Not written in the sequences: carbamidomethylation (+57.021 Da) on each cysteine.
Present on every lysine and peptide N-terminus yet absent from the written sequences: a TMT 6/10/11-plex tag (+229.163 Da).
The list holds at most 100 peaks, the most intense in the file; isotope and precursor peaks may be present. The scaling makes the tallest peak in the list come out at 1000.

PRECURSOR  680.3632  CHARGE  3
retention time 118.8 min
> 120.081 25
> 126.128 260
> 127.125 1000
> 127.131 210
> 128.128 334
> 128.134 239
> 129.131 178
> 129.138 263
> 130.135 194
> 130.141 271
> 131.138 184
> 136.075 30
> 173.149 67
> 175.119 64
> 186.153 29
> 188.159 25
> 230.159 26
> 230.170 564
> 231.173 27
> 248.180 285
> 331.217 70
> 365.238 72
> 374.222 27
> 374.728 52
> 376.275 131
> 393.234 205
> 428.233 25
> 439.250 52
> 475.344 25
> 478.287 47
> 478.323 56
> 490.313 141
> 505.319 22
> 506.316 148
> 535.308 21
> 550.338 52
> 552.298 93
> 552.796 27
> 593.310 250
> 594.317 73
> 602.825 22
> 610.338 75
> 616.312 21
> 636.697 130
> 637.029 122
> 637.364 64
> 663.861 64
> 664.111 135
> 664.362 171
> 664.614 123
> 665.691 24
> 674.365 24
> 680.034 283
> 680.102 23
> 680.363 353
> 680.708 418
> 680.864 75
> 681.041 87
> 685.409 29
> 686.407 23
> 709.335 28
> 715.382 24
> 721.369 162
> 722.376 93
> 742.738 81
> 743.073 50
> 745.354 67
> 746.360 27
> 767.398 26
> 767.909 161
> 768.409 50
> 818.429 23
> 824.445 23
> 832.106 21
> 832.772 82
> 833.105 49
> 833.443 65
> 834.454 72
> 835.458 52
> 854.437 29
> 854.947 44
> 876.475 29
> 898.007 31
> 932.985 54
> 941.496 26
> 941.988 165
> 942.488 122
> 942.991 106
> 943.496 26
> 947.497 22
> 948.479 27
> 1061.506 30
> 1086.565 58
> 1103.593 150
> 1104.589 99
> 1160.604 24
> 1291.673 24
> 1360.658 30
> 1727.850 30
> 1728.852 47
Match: TFDQLTPEESKER at M+1
Reliability: 90%
Could also be: none close
PTMs: only the fixed ones
Formula: C83[13C]8H146N20[15N]2O30
Calculated monoisotopic mass: 2037.0784 Da
Intensity explained: 57%
From protein: Calumenin (CALU, O43852)
Residues: 60-72
Neutral mass: 2038.068 Da (M+1 peak)
Fragment ions: 175.119 y1, 374.728 y4 2+, 439.250 y5 2+, 1103.593 y7, 552.298 y7 2+, 602.825 y8 2+, 854.437 y12 2+, 331.217 b1, 478.287 b2, 593.310 b3, 721.369 b4, 834.454 b5, 1086.565 y7-NH3, 1360.658 b10-NH3, 674.365 precursor-NH3 3+, 680.034 precursor 3+, 120.081 Imm-F, 230.170 cleaved tag, 126.128 tag reporter, 127.125 tag reporter, 127.131 tag reporter, 128.128 tag reporter, 128.134 tag reporter, 129.131 tag reporter, 129.138 tag reporter, 130.135 tag reporter, 130.141 tag reporter, 131.138 tag reporter, 231.173 cleaved tag isotope, 552.796 y7 2+ isotope, 594.317 b3 isotope, 680.363 precursor 3+ isotope, 722.376 b4 isotope, 835.458 b5 isotope, 854.947 y12 2+ isotope, 1104.589 y7 isotope

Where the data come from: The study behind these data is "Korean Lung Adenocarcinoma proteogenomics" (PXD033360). The sample was sourced from Homo sapiens. Sample conditions: material: lung tissue; clinical group: never-smoker lung adenocarcinoma without EGFR or ALK alteration; extract: tryptic peptides, high-pH reversed-phase fraction, global proteome; fraction: 7. The proteins were cleaved with trypsin. These are HCD spectra acquired on Q Exactive.